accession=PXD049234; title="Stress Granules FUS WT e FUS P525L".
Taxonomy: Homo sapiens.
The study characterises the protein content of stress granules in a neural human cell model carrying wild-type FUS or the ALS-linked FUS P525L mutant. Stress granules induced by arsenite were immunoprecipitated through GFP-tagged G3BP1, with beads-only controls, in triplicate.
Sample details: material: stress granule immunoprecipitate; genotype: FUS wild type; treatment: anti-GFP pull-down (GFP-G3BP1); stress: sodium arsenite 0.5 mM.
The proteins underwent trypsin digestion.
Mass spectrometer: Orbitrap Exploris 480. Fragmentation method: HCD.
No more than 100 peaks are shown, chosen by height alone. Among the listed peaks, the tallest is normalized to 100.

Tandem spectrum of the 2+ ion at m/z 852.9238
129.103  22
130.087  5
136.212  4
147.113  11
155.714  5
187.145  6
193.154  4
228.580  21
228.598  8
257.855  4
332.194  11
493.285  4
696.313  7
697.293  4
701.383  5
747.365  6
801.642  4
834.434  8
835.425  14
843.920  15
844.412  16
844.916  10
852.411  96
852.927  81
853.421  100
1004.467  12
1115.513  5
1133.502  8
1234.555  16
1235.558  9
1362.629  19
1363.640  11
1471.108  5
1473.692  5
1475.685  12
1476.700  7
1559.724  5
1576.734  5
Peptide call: KTLQTEQEANTEGQK
Match probability: 99%
Close rivals: none
Error: +0.3 ppm | Explained intensity: 61% | Backbone bonds with an ion: 9 of 14 | Residues the ladder does not order: Q7-E8, A9-E12, G13-Q14
Peak annotations: y1 (147.113) | y3 (332.194) | y7 (747.365) | y9 (1004.467) | y10 (1133.502) | y11 (1234.555) | y12 (1362.629) | y13 (1475.685) | y14 (1576.734) | b6 (701.383) | y1-H2O (129.103) | y1-NH3 (130.087) | y14-NH3 (1559.724) | prec-H2O^2+ (843.920) | prec^2+ (852.927) | prec^2+ isotope (853.421) | y11 isotope (1235.558) | y12 isotope (1363.640) | y13 isotope (1476.700)